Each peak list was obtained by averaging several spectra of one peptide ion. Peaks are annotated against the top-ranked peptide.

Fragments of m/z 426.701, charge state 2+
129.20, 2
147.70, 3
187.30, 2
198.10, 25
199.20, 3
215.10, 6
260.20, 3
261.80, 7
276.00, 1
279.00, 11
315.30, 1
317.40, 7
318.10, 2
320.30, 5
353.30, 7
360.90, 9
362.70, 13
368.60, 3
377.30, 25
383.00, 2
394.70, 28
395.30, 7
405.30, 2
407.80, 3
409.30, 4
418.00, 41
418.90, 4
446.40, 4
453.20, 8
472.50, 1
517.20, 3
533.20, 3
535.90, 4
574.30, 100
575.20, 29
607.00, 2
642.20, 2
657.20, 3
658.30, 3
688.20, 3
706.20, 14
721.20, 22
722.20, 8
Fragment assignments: [(260.20, "y2"), (517.20, "y5"), (574.30, "y6"), (721.20, "y7"), (279.00, "b2"), (706.20, "b7"), (688.20, "b7-H2O"), (418.00, "prec-H2O 2+"), (722.20, "y7 isotope")]
Match: MM[Oxidation]GAEGLK - 85% or M[Oxidation]MGAEGLK - 15%
Same sequence; the site is what is uncertain.
Modified residues: oxidation on M2; Bonds covered: 5 of 7; Taxon: Escherichia coli

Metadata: The sample was sourced from Escherichia coli. Fragmented by CID. MS2 resolution: low (0.5 m/z tolerance).